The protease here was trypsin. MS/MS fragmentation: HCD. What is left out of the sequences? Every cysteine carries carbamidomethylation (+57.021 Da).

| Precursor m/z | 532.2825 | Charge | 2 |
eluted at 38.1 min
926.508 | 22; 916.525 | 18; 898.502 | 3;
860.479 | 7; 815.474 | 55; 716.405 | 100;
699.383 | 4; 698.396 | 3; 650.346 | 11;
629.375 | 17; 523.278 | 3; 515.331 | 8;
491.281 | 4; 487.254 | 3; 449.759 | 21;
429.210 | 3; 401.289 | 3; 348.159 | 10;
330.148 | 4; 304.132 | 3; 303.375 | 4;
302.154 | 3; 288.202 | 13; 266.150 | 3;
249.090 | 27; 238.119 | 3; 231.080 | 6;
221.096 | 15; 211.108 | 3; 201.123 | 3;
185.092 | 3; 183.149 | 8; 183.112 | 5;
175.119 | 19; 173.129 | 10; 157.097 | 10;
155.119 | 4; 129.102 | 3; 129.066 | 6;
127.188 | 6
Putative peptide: M[Oxidation]TVSNNILR
P(correct): 0.99
Modified residues: oxidation on M1
Calculated mass: 1062.5492 Da
Precursor mass error: +1.2 ppm
Matched intensity: 77%
Bond coverage: 8 of 8
Peak annotations: y1 (175.119), y2 (288.202), y3 (401.289), y4 (515.331), y5 (629.375), y6 (716.405), y7 (815.474), y8 (916.525), b2 (249.090), b3 (348.159), y6-H2O (698.396), y6-NH3 (699.383), y8-H2O (898.502), y8-H2O^2 (449.759), b2-CH4SO (185.092), b2-H2O (231.080), b3-H2O (330.148), a2 (221.096), p-H2O^2 (523.278), int(TV-CO) (173.129), int(TV-H2O) (183.112), int(TV) (201.123), int(SNNI) (429.210)